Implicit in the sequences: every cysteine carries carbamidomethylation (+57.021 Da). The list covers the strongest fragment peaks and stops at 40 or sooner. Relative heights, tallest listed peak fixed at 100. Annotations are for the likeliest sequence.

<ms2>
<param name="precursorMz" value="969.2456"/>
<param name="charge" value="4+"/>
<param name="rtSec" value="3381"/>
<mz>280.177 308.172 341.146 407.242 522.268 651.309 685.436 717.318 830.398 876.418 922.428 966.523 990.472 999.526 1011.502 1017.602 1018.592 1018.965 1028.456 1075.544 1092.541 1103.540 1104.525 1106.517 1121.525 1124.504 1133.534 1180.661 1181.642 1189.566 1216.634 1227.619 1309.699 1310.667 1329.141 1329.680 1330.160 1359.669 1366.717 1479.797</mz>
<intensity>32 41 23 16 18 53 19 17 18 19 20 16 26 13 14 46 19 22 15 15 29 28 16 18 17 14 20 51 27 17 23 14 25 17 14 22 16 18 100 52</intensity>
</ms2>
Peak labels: no ion series assigned
Proposed peptides: not identified

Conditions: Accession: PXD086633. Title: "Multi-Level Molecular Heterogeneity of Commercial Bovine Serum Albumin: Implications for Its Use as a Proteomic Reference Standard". The sample originates from Bos taurus. Recorded for this sample: material: commercial serum albumin preparation; commercial source: Sigma-Aldrich; extract: reduced, carbamidomethylated, trypsin digest. The proteins underwent trypsin digestion. Instrument: Q Exactive, HCD.